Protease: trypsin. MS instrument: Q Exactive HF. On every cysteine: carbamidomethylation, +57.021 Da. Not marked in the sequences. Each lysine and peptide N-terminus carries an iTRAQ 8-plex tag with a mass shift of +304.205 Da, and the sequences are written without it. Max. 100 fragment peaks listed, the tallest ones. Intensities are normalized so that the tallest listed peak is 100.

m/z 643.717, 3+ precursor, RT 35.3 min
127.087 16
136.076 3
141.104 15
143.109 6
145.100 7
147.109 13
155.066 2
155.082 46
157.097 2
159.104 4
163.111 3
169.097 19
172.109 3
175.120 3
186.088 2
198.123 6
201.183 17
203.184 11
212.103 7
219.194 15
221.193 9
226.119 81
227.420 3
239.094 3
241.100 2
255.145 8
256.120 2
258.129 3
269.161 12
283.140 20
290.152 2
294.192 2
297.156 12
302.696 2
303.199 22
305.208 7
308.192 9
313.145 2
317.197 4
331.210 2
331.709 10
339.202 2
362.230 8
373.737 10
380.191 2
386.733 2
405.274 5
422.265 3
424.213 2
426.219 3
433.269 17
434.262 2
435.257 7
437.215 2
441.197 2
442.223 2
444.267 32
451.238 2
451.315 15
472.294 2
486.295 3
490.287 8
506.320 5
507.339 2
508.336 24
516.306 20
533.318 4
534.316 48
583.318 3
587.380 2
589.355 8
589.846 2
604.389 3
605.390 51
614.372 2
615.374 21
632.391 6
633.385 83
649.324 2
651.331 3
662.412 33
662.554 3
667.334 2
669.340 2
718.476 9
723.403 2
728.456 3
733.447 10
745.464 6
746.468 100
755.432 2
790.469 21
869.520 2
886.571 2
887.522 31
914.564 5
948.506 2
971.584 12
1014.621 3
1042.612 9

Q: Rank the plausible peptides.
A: GATVLPAGAPGAGPGK
Match confidence: high

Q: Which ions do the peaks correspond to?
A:
- int. PG-CO, 127.09
- int. PG, 155.08
- int. PA, 169.10
- int. GAG, 186.09
- int. GPG, 212.10
- int. PAG, 226.12
- int. GAPG, 283.14
- int. PAGA, 297.16
- y3²⁺, 303.20
- y4²⁺, 331.71
- int. LPAG, 339.20
- b1, 362.23
- int. PGAGP, 380.19
- a2, 405.27
- b2, 433.27
- int. PGAGPG, 437.22
- y7²⁺, 444.27
- y1, 451.32
- a3, 506.32
- y2, 508.34
- b3-H2O, 516.31
- b3, 534.32
- y3-H2O, 587.38
- y3, 605.39
- b4-H2O, 615.37
- b4, 633.39
- y4, 662.41
- a5, 718.48
- b5-H2O, 728.46
- y5, 733.45
- b5, 746.47
- y6, 790.47
- y7, 887.52
- b7, 914.56
- b8, 971.58
- a9, 1014.62
- b9, 1042.61

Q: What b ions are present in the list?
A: b1, b2, b3, b4, b5, b7, b8 and b9.

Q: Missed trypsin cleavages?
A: It has none.

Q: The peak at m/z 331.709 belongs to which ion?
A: m/z 331.709 = y4²⁺; the last 4 residues (GPGK), charge 2+.